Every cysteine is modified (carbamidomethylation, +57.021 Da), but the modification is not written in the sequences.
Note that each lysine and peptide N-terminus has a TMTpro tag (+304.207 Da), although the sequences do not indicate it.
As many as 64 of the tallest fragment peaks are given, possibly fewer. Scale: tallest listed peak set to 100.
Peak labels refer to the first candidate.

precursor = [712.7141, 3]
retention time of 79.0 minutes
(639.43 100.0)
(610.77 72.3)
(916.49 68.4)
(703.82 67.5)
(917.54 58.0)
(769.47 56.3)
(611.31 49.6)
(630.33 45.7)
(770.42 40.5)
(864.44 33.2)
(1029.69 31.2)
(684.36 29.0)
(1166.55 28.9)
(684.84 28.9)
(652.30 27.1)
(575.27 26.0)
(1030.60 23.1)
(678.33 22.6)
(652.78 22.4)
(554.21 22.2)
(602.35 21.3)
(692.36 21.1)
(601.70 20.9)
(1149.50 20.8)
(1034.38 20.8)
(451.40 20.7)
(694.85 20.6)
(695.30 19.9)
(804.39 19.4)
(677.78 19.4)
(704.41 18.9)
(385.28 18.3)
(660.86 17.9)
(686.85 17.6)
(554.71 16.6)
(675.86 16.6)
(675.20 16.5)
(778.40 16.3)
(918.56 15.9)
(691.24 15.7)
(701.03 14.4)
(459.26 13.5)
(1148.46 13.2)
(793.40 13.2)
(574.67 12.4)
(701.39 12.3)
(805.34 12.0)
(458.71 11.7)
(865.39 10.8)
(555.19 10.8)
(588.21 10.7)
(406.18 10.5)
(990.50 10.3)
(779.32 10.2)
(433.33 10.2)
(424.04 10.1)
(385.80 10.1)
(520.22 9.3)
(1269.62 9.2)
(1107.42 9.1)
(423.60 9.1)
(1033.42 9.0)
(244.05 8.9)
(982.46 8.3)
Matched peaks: {"y7": 769.47, "y7++": 385.28, "y8": 916.49, "y8++": 459.26, "y9": 1029.69, "b1": 433.33, "b4": 692.36, "b5": 793.40, "b6": 864.44, "b8++": 554.21, "b9++": 610.77, "b10++": 684.36, "a2": 520.22, "b6 M+1": 865.39, "y9 M+1": 1030.60}
Candidate sequences:
1. QDGSTADQIFPVAEVVR	0.90
Modifications: only the fixed ones
Monoisotopic mass: 2135.1183 Da
Error: +1.0 ppm
Intensity explained: 29%

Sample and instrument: The biological material was derived from Streptomyces formicae. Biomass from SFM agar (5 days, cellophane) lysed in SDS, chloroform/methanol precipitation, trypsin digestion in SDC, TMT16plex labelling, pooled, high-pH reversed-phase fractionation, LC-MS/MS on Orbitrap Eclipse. Recorded for this sample: material: whole-cell biomass; medium: SFM agar; time: 5 days growth. Protein digestion was performed with trypsin. Fragmentation by CID; spectra measured on Orbitrap Eclipse. Fragments were measured at unit resolution, so match them within 0.5 m/z.